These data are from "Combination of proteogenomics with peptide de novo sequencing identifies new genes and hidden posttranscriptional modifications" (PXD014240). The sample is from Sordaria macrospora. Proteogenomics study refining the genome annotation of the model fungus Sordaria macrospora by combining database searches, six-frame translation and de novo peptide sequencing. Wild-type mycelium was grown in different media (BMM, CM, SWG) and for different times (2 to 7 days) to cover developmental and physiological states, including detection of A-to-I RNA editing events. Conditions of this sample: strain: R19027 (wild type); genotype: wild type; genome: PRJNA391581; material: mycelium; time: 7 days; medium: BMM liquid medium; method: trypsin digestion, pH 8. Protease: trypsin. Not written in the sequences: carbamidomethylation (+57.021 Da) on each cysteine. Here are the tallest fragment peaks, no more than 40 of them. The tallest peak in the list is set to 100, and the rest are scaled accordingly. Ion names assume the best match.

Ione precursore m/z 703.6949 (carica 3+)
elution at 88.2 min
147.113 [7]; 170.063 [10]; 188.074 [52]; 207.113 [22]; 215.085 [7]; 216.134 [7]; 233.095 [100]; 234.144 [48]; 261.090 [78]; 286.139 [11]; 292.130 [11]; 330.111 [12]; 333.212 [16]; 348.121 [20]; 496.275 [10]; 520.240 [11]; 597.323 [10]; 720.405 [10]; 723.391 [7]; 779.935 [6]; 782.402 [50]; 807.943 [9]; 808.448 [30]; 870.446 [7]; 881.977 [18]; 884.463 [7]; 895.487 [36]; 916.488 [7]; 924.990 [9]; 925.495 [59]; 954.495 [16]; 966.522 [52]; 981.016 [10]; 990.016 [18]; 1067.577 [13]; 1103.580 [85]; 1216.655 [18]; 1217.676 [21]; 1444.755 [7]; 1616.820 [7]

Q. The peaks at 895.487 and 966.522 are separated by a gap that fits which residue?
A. Gap: 71.035 | Match: alanine (A) | Residue mass: 71.037

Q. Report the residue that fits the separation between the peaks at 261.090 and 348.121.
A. With a residue mass of 87.032, serine (S) matches the gap of 87.031.

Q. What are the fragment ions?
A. {"147.113": "y1 +K", "234.144": "y2 +S", "333.212": "y3 +V", "496.275": "y4 +Y", "597.323": "y5 +T", "782.402": "y7 +GQ", "895.487": "y8 +I", "966.522": "y9 +A", "1103.580": "y10 +H", "1216.655": "y11 +L", "807.943": "y15++", "924.990": "y17++ +SF", "261.090": "b2 +ME", "348.121": "b3 +S", "216.134": "y2-H2O", "916.488": "y17-NH3++", "330.111": "b3-H2O", "233.095": "a2", "286.139": "GLD internal", "292.130": "SFG internal"}

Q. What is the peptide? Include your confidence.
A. MESFGLDILHAIGQTYVSK (confident, 99%)

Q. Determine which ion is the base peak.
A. The identity of the m/z 233.095 peak is a2: the first 2 residues (ME), charge 1+, minus CO.